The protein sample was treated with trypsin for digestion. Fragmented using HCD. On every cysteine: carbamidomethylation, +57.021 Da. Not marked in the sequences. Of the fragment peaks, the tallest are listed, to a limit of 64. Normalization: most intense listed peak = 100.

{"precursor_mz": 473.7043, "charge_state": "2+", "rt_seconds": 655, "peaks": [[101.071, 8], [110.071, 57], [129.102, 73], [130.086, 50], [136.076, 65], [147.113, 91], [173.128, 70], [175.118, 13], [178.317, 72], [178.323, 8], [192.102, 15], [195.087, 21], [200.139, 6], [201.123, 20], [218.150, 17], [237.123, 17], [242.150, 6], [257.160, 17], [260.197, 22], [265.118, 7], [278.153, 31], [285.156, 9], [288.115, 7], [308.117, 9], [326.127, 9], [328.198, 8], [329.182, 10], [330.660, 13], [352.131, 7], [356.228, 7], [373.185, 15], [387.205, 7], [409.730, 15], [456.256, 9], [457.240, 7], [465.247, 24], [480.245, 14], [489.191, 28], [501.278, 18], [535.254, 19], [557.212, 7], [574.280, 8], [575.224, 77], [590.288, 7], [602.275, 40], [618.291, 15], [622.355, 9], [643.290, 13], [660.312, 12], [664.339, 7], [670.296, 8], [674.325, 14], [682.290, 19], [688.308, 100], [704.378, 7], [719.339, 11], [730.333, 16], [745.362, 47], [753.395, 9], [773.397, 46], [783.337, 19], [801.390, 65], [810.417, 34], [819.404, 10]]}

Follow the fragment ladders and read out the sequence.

The 2+ precursor at m/z 473.7043 corresponds to a neutral mass of 945.394 Da.

y ions in order from the C-terminus, measured from water plus a proton (19.018):
y1 147.113: +128.095 = K
y2 278.153: +131.040 = M
y? 535.254: +257.101 = maybe A + W, or C(+57.02) + P, or E + Q; order not shown
y? 682.290: +147.036 = M(+15.99)
y? 783.337: +101.047 = T
From the last y ion to the whole peptide (MH+): 163.06 = Y

That gives YTM[+15.9949]{257.101}MK; these steps do not settle the rest.

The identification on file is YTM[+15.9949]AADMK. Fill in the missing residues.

257.101: AAD, 257.101 by calculation
Calculated mass 945.394 Da; observed 945.394 Da.

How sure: 0.99
Fragment ions: 147.113 y1, 129.102 y1-H2O, 136.076 Imm-Y, 130.086 y1-NH3, 278.153 y2, 682.290 y6, 783.337 y7, 535.254 y5, 237.123 a2, 618.291 y6-CH4SO, 719.339 y7-CH4SO, 265.118 b2
Probably co-isolated: HGMYLQAK [z=2] - 195.087 b2, 218.150 y2, 326.127 b3, 489.191 b4, 602.275 b5, 622.355 y5, 730.333 b6, 753.395 y6, 810.417 y7